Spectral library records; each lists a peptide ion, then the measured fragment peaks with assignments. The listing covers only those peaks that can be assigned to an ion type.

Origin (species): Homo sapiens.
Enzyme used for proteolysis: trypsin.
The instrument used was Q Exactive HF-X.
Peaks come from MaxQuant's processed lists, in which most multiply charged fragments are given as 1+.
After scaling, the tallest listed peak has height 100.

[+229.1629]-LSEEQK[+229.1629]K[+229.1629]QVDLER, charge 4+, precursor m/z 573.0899
175.119 / 12 y1,
230.170 / 14 intact tag,
417.245 / 9 y3,
559.329 / 2 b3,
1601.970 / 2 y9,
1659.002 / 3 b8,
1873.100 / 21 b10,
1947.086 / 4 y12,
1986.175 / 2 b11,
2087.216 / 2 a12,
2115.210 / 13 b12,
2289.333 / 100 parent
ID confidence: 99%

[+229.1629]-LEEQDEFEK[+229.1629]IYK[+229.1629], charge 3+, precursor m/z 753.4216
120.081 / 12 F immonium,
136.076 / 12 Y immonium,
230.170 / 100 intact tag,
315.259 / 8 a1,
376.276 / 38 y1,
472.298 / 8 b2,
539.340 / 17 y2,
652.423 / 8 y3,
844.426 / 13 b5,
1009.681 / 10 y4,
1285.792 / 7 y6,
1414.836 / 13 y7,
1606.836 / 12 b9
ID confidence: 99%

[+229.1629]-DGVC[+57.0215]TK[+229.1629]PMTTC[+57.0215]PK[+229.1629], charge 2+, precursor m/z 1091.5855
230.170 / 100 intact tag,
345.196 / 19 b1,
376.275 / 7 y1,
402.218 / 12 b2,
473.293 / 10 a3,
473.328 / 77 y2,
501.287 / 14 b3,
633.358 / 19 y3,
661.317 / 11 b4,
710.904 / 7 y8^2+,
734.408 / 11 y4,
761.426 / 7 y9^2+,
762.365 / 7 b5,
841.441 / 21 y10^2+,
1063.547 / 78 y7,
1082.581 / 10 parent-H2O^2+,
1101.609 / 6 b6-H2O,
1119.623 / 42 b6,
1347.709 / 7 b8,
1420.797 / 7 y8,
1681.849 / 20 a11,
1709.836 / 15 b11,
1837.974 / 54 y12
ID confidence: 99%